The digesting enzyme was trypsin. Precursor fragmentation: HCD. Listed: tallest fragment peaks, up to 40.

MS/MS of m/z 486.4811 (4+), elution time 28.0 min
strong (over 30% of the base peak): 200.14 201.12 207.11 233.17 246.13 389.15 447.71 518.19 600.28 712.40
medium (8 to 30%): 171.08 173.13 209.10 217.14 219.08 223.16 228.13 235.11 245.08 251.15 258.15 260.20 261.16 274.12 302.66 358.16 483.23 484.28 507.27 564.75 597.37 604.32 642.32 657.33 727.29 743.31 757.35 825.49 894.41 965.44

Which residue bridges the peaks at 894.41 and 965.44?
The match is alanine (A): gap 71.03, residue mass 71.04.

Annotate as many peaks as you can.
207.11	y3^2
642.32	y5
757.35	y6
894.41	y7
447.71	y7^2
965.44	y8
483.23	y8^2
564.75	y9^2
600.28	y10^2
274.12	b2
389.15	b3
518.19	b4
258.15	y2-H2O
246.13	a2
358.16	int(IDE)

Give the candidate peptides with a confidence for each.
C(+57.02)IDELLAYAHDTQHEK
Confidence: firm
Other contenders: none in contention

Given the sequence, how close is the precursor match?
+3.2 ppm, based on a calculated m/z of 486.4795.

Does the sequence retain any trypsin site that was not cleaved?
No.